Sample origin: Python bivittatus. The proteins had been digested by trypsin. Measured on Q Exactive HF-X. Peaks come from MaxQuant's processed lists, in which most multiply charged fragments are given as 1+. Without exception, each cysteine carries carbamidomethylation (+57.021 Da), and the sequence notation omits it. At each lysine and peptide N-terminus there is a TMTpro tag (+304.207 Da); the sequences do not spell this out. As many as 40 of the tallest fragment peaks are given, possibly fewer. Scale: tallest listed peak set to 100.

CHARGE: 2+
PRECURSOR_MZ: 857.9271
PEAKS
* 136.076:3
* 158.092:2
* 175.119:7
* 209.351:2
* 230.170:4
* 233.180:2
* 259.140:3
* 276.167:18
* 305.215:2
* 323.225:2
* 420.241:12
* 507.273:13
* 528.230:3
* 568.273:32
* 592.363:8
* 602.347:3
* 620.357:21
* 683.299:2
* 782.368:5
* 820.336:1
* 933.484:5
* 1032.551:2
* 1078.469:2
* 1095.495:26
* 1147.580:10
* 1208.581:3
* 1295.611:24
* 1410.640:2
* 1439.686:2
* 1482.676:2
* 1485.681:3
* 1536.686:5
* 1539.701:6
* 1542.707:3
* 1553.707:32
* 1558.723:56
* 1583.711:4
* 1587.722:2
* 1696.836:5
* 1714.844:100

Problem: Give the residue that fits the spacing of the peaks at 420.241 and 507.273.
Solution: Observed difference: 87.032. Matching residue: serine (S). Residue mass: 87.032.

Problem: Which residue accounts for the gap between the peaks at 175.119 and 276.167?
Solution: The peaks are 101.048 apart, matching threonine (T) with residue mass 101.048.

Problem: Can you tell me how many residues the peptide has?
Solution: It has 12 residues.

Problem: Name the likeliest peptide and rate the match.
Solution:
1) DSIPSEVDYETR | 99%

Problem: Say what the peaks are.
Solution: Imm-Y (136.08), y1-NH3 (158.09), y1 (175.12), y2-NH3 (259.14), y2 (276.17), cleaved tag (305.22), b1 (420.24), b2 (507.27), internal-PSEVD (528.23), y4 (568.27), a3 (592.36), b3-H2O (602.35), b3 (620.36), y5 (683.30), y6 (782.37), b6 (933.48), b7 (1032.55), y9-NH3 (1078.47), y9 (1095.50), b8 (1147.58), y10 (1208.58), y11 (1295.61), b10 (1439.69), precursor (1714.84)

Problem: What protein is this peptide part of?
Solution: Ubiquitin carboxyl-terminal hydrolase 24 (USP24, A0A9F2N603), residues 1163 to 1174.

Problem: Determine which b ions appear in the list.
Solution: b1, b2, b3, b6, b7, b8 and b10.

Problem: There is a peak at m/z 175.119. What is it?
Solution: The ion observed at m/z 175.119 is y1. It represents the last residue (R), charge 1+.

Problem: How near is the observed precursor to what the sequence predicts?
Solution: Expected m/z 857.9264; deviation +0.8 ppm.